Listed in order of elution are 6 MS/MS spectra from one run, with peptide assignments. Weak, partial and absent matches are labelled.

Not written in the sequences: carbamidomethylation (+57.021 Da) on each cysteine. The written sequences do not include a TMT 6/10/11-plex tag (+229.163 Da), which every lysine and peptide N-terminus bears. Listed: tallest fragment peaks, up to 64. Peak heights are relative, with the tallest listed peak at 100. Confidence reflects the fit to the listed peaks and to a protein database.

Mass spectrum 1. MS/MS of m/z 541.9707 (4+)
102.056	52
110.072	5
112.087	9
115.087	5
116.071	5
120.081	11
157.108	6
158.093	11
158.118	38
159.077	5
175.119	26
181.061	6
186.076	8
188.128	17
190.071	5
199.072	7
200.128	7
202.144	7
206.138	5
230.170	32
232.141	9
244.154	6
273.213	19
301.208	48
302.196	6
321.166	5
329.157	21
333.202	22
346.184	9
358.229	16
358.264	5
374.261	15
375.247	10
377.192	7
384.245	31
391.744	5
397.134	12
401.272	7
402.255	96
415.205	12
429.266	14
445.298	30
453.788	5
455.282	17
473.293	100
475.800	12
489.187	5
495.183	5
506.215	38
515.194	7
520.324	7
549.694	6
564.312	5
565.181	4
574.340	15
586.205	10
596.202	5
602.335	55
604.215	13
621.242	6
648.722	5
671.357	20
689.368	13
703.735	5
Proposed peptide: ATAESASECLPCDCNGR + a potassium ion in place of a proton (+37.956 Da) (site open)
Assignment confidence: fairly confident, 90%
Labelled peaks: 102.056 -> imm E | 112.087 -> imm R-17 | 157.108 -> y1-18 | 158.093 -> y1-17 | 159.077 -> int SA | 175.119 -> y1 | 230.170 -> intact tag | 232.141 -> y2 | 273.213 -> a1 | 301.208 -> b1 | 329.157 -> y3-17 | 346.184 -> y3 | 374.261 -> a2 | 384.245 -> b2-18 | 402.255 -> b2 | 445.298 -> a3 | 455.282 -> b3-18 | 473.293 -> b3 | 489.187 -> y4-17 | 506.215 -> y4 | 574.340 -> a4 | 602.335 -> b4 | 671.357 -> b5-18 | 689.368 -> b5

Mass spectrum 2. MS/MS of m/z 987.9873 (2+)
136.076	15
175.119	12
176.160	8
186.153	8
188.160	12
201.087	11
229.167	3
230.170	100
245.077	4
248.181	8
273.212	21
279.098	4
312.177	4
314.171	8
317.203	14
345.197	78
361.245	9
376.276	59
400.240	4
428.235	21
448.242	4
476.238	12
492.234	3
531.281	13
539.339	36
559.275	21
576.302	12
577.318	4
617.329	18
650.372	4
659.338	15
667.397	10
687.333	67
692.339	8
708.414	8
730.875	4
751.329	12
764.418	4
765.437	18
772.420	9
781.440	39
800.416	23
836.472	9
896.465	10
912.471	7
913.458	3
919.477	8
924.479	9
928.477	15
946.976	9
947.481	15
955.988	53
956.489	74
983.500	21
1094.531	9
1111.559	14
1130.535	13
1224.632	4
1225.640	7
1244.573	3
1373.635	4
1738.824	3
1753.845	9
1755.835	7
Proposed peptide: N[+0.9840]MM[+15.9949]QIQSDNQYK
Assignment confidence: fairly confident, 85%
Also possible: N[+0.9840]M[+15.9949]MQIQSDNQYK (doubtful, 10%)
The peaks do not settle the modification site.
Modifications: deamidation on N1 and oxidation on M3; Bonds covered: 10 of 11
Labelled peaks, assuming the first: 136.076 -> imm Y | 230.170 -> intact tag | 317.203 -> a1 | 345.197 -> b1 | 376.276 -> y1 | 448.242 -> a2 | 476.238 -> b2 | 539.339 -> y2 | 559.275 -> b3-64 | 650.372 -> y3-17 | 667.397 -> y3 | 687.333 -> b4-64 | 751.329 -> b4 | 764.418 -> y4-17 | 781.440 -> y4 | 800.416 -> b5-64 | 896.465 -> y5 | 928.477 -> b6-64 | 955.988 -> prec-64^2 | 956.489 -> prec-64^2+i | 983.500 -> y6 | 1094.531 -> y7-17 | 1111.559 -> y7 | 1130.535 -> b8-64 | 1224.632 -> y8 | 1244.573 -> b9-64

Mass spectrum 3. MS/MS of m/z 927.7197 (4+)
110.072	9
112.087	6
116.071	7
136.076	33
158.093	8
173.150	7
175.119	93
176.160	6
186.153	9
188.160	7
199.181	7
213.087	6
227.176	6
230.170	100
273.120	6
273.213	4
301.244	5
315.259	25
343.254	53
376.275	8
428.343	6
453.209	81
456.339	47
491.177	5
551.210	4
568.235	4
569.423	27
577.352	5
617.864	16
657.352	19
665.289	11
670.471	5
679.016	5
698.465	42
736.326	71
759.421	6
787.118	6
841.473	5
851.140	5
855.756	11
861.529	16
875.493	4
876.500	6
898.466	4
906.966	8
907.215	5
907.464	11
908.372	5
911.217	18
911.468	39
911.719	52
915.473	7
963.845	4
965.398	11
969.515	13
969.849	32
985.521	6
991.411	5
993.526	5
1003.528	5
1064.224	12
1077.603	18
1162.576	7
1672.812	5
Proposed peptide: LLLEYTDTSYEDKKYTM[+15.9949]GDAPDYDR at M+2
Assignment confidence: confident, 99%
Modifications: oxidation on M17; Bonds covered: 13 of 24
Labelled peaks: 112.087 -> imm R-17 | 136.076 -> imm Y | 158.093 -> y1-17 | 175.119 -> y1 | 199.181 -> int LL-28 | 213.087 -> int PD | 227.176 -> int LL | 230.170 -> intact tag | 273.120 -> y2-17 | 315.259 -> a1 | 343.254 -> b1 | 428.343 -> a2 | 453.209 -> y3 | 456.339 -> b2 | 491.177 -> int PDYD | 551.210 -> y4-17 | 568.235 -> y4 | 569.423 -> b3 | 665.289 -> y5 | 670.471 -> a4 | 698.465 -> b4 | 736.326 -> y6 | 861.529 -> b5 | 908.372 -> y8 | 911.217 -> prec-64^4 | 911.468 -> prec-64^4+i | 911.719 -> prec-64^4+2i | 991.411 -> y9-64 | 1077.603 -> b7 | 1672.812 -> b12

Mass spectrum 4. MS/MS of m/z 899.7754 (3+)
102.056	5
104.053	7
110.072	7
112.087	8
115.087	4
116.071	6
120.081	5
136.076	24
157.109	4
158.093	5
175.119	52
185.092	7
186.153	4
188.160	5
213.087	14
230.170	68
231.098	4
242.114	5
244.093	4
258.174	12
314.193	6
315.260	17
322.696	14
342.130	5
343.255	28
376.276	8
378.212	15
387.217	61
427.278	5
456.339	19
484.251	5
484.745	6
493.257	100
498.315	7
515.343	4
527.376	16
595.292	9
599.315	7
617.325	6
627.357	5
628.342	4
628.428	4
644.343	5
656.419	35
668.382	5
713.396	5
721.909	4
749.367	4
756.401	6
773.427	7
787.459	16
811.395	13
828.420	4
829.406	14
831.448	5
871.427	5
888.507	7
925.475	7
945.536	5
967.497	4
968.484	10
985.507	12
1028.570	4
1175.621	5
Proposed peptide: ILAQ[+0.9840]MTGTEYMQDPDEEALRR
Assignment confidence: confident, 99%
Modifications: deamidation on Q4; Bonds covered: 13 of 20
Labelled peaks: 102.056 -> imm E | 104.053 -> imm M | 112.087 -> imm R-17 | 136.076 -> imm Y | 157.109 -> y1-18 | 158.093 -> y1-17 | 175.119 -> y1 | 185.092 -> int DP-28 | 213.087 -> int DP | 230.170 -> intact tag | 231.098 -> int TE | 244.093 -> int QD | 258.174 -> y4^2 | 314.193 -> y2-17 | 315.260 -> a1 | 322.696 -> y5^2 | 342.130 -> int PDE | 343.255 -> b1 | 378.212 -> y6-18^2 | 387.217 -> y6^2 | 427.278 -> y3-17 | 456.339 -> b2 | 484.251 -> y8-18^2 | 484.745 -> y8-17^2 | 493.257 -> y8^2 | 498.315 -> y4-17 | 515.343 -> y4 | 527.376 -> b3 | 627.357 -> y5-17 | 628.428 -> a4 | 656.419 -> b4 | 756.401 -> y6-17 | 773.427 -> y6 | 787.459 -> b5 | 871.427 -> y7-17 | 888.507 -> b6 | 945.536 -> b7 | 967.497 -> y8-18 | 968.484 -> y8-17 | 985.507 -> y8 | 1028.570 -> b8-18 | 1175.621 -> b9

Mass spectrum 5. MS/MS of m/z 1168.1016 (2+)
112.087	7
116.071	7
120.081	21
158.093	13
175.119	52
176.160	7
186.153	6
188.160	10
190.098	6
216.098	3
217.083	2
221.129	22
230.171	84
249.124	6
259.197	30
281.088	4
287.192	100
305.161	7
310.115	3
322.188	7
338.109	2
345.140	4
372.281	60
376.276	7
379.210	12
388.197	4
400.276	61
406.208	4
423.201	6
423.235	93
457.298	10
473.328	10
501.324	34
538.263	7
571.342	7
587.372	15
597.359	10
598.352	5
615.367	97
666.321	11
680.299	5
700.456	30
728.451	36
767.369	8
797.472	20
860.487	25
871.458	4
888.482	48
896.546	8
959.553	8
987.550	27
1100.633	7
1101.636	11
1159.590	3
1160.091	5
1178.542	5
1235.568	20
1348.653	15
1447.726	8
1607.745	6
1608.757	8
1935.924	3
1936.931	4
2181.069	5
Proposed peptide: GITNLCVIGGD[-18.0106]GSLTGADTFR
Assignment confidence: leaning, 70%
Also possible: GITNLCVIGGDGS[-18.0106]LTGADTFR (doubtful, 15%); none of these (doubtful, 15%)
The peaks do not settle the modification site.
Labelled peaks, assuming the first: 112.087 -> imm R-17 | 120.081 -> imm F | 158.093 -> y1-17 | 175.119 -> y1 | 216.098 -> int TN | 217.083 -> int DT | 221.129 -> int TF-28 | 230.171 -> intact tag | 249.124 -> int TF | 259.197 -> a1 | 287.192 -> b1 | 305.161 -> y2-17 | 322.188 -> y2 | 345.140 -> int TGAD | 372.281 -> a2 | 400.276 -> b2 | 406.208 -> y3-17 | 423.235 -> y3 | 473.328 -> a3 | 501.324 -> b3 | 538.263 -> y4 | 587.372 -> a4 | 597.359 -> b4-18 | 615.367 -> b4 | 666.321 -> y6 | 700.456 -> a5 | 728.451 -> b5 | 767.369 -> y7 | 860.487 -> a6 | 871.458 -> b6-17 | 888.482 -> b6 | 959.553 -> a7 | 987.550 -> b7 | 1100.633 -> b8 | 1159.590 -> prec-17^2 | 1160.091 -> prec-17^2+i | 1178.542 -> y12 | 1235.568 -> y13 | 1348.653 -> y14 | 1447.726 -> y15 | 1607.745 -> y16 | 1608.757 -> y16+i | 1935.924 -> y19 | 1936.931 -> y19+i

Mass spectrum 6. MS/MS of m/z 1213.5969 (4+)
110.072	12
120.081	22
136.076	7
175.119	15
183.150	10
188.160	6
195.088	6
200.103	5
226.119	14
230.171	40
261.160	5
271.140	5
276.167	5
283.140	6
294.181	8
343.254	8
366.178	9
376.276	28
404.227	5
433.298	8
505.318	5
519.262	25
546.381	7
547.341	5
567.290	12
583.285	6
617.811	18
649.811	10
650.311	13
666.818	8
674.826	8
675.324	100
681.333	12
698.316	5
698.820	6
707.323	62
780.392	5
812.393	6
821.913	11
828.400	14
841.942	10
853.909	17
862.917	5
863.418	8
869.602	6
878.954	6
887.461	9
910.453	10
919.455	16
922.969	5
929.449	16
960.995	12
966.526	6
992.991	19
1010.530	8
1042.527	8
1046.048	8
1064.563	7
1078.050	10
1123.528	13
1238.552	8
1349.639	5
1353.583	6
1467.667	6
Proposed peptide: SSDCM[+15.9949]KDDPITLFVALSPQGTAQGELFLDDGHTFNYQTR at M+2
Assignment confidence: confident, 98%
Modifications: oxidation on M5; Bonds covered: 18 of 38
Labelled peaks: 110.072 -> imm H | 120.081 -> imm F | 136.076 -> imm Y | 175.119 -> y1 | 195.088 -> int GH | 200.103 -> int AQ | 226.119 -> int PQ | 230.171 -> intact tag | 261.160 -> int LF | 276.167 -> y2 | 283.140 -> int PQG | 519.262 -> b3 | 567.290 -> y4 | 583.285 -> int PQGTAQ | 649.811 -> b7^2 | 650.311 -> b7^2+i | 681.333 -> y5 | 698.316 -> b8-18^2 | 698.820 -> b8-18^2+i | 707.323 -> b8^2 | 812.393 -> b10^2 | 828.400 -> y6 | 853.909 -> b11-18^2 | 862.917 -> b11^2 | 863.418 -> b11^2+i | 910.453 -> b12-18^2 | 919.455 -> b12^2 | 929.449 -> y7 | 992.991 -> b13^2 | 1042.527 -> b14^2 | 1078.050 -> b15^2 | 1123.528 -> y9 | 1238.552 -> y10 | 1349.639 -> b8-64 | 1353.583 -> y11

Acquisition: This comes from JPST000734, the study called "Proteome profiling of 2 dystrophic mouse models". The sample derives from Mus musculus. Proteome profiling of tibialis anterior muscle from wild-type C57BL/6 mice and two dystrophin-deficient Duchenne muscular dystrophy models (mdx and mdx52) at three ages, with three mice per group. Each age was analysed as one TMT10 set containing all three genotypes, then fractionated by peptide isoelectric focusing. Protease used: trypsin. The instrument was Q Exactive, and the fragmentation method was HCD.